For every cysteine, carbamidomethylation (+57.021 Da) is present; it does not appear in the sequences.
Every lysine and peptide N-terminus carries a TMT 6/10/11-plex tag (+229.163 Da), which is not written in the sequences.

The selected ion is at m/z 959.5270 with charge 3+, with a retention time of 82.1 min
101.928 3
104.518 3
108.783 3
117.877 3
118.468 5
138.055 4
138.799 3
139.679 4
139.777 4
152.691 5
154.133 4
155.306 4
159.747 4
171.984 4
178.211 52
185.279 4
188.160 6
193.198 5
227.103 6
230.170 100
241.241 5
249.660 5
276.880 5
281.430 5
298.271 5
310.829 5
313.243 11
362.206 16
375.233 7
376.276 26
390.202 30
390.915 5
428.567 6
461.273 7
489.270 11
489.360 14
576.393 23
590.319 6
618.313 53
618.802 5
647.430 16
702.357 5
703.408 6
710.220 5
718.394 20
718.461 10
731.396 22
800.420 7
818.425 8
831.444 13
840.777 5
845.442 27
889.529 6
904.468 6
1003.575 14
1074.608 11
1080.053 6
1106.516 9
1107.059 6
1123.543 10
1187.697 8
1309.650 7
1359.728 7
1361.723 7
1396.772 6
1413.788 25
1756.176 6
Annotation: 227.103 is PE internal, 230.170 is whole tag, 362.206 is a1, 376.276 is y1, 390.202 is b1, 461.273 is a2, 489.270 is b2, 489.360 is y2, 576.393 is y3, 590.319 is a3, 618.313 is b3, 647.430 is y4, 718.461 is y5, 731.396 is b4, 800.420 is b5-18, 818.425 is b5, 845.442 is b10^2, 889.529 is y7, 1003.575 is y8, 1074.608 is y9, 1080.053 is b15^2, 1106.516 is b7, 1107.059 is b16-17^2, 1187.697 is y10, 1396.772 is y12-17, 1413.788 is y12
Call: CVEISCQKPEIANGNAASLK
Confidence: 0.99
Molecular formula: C114[13C]12H213N30[15N]3O38S2
Calculated monoisotopic mass: 2875.5504 Da
Precursor error: +3.0 ppm
Backbone bonds with an ion: 16 of 19
Protein match: Sushi domain-containing protein (CFH, A0ABI7ZF47)
Location: 205-224
Observed mass: 2875.559 Da
Order taken from the database: C6-Q7, P9-E10, G14-N15

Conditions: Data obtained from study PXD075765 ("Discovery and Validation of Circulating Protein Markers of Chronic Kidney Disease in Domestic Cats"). The sample was obtained from Felis catus. Automated serum protein digestion on a liquid handler; nano RP-LC (C18, 50 cm, 180 min) on Orbitrap Fusion Lumos, positive DDA with HCD; cohort 2 used Vanquish Neo and FAIMS Pro (CV -45/-60/-75 V). Peptides were produced with trypsin as the protease. Source instrument: Orbitrap Fusion Lumos.